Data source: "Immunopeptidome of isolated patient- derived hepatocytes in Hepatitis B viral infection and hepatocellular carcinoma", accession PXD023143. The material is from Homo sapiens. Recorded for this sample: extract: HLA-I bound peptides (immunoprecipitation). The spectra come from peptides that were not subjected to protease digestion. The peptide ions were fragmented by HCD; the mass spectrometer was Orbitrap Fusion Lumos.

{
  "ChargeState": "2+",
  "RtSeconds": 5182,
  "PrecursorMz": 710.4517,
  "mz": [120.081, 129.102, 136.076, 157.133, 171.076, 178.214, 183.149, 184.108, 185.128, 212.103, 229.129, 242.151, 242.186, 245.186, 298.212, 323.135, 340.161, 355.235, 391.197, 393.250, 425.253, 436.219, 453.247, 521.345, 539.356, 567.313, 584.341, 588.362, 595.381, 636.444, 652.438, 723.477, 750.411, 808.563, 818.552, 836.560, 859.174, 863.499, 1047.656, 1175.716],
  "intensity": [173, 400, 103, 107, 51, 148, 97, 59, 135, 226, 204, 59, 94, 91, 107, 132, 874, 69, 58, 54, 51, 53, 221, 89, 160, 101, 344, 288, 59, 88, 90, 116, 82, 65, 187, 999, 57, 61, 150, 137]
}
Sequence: ALLKPLSIPNQLL (almost certain)
Modifications: none; Formula: C67H118N16O17; Calculated monoisotopic mass: 1418.8861 Da; Backbone bonds with an ion: 7 of 12; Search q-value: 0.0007; Protein: Alanine--glyoxylate aminotransferase (AGXT, P21549); Taxon: Homo sapiens; Observed mass: 1418.889 Da; Order not fixed by the main ion series: A1-L2, K4-L6, P9-N10
Annotated peaks: 245.19 = y2 +LL | 584.34 = y5 +PNQ | 185.13 = b2 +AL | 298.21 = b3 +L | 636.44 = b6 +KPL | 723.48 = b7 +S | 836.56 = b8 +I | 1047.66 = b10 +PN | 1175.72 = b11 +Q | 588.36 = b11(2+) | 355.24 = y3-H2O | 567.31 = y5-NH3 | 818.55 = b8-H2O | 157.13 = a2 | 808.56 = a8 | 184.11 = internal-PN-CO | 212.10 = internal-PN | 242.15 = internal-QL | 242.19 = internal-LK | 340.16 = internal-PNQ | 453.25 = internal-IPNQ